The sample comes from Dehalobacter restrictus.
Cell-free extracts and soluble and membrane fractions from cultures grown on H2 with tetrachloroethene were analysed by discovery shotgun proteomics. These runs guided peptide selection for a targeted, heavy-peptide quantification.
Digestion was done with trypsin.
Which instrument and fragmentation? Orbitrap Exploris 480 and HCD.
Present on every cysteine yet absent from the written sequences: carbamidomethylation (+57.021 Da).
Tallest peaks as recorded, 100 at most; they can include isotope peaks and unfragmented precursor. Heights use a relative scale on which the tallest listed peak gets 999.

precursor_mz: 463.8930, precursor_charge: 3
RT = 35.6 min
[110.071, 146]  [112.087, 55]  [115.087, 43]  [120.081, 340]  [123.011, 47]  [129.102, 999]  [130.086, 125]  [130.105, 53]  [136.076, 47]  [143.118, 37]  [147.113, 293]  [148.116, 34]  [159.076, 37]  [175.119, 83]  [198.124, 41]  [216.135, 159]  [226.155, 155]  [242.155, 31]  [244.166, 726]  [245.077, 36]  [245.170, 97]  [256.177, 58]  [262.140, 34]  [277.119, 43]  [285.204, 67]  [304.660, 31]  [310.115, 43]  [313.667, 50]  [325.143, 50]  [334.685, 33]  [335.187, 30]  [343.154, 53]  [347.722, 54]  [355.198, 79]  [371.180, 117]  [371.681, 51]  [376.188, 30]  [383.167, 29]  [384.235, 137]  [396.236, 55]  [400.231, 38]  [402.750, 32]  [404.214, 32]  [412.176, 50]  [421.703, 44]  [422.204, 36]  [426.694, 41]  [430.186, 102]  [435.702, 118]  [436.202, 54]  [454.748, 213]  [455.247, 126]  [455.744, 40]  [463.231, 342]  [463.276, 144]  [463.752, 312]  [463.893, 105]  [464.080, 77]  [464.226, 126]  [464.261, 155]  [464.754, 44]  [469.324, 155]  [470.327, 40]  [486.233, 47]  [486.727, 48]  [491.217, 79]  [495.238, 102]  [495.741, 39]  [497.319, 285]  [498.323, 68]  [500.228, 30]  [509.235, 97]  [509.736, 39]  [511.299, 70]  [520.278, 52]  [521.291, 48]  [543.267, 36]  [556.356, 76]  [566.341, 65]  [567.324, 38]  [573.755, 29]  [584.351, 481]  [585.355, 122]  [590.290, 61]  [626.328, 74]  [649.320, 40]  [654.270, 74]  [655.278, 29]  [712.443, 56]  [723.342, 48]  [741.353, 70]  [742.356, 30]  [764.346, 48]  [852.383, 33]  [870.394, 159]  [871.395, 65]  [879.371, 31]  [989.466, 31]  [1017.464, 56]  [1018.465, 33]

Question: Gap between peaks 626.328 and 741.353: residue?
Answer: The residue mass of aspartate (D) is 115.027, which matches the gap of 115.025.

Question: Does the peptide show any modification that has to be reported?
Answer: Modifications to report: none.

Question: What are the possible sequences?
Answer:
  RKPEDDEFEPK: 0.99

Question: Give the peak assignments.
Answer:
112.087	imm(R-NH3)
120.081	imm(F)
129.102	y1-H2O
130.086	y1-NH3
130.105	y1-H2O isotope
147.113	y1
148.116	y1 isotope
226.155	y2-H2O
244.166	y2
245.170	y2 isotope
285.204	b2
304.660	b5-H2O++
313.667	b5++
355.198	y3-H2O
371.180	b6++
371.681	b6++ isotope
426.694	b7-H2O++
435.702	b7++
436.202	b7++ isotope
463.893	precursor+++
464.226	precursor+++ isotope
500.228	b8-H2O++
509.235	b8++
509.736	b8++ isotope
511.299	b4
520.278	y4
573.755	b9++
626.328	b5
649.320	y5
723.342	b6-H2O
741.353	b6
742.356	b6 isotope
764.346	y6
852.383	b7-H2O
870.394	b7
871.395	b7 isotope
879.371	y7
989.466	a8
1017.464	b8
1018.465	b8 isotope

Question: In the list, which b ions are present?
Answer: b2, b4, b5, b6, b7, b8 and b9.

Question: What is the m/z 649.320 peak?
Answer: mz=649.320; ion=y5; description=the last 5 residues (EFEPK), charge 1+

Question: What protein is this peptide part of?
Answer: Glycosyltransferase (GQ588_01360, A0A857DFY2), residues 40 to 50.

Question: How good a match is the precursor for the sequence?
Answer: The calculated m/z comes out at 463.8930, for an error of 0.0 ppm.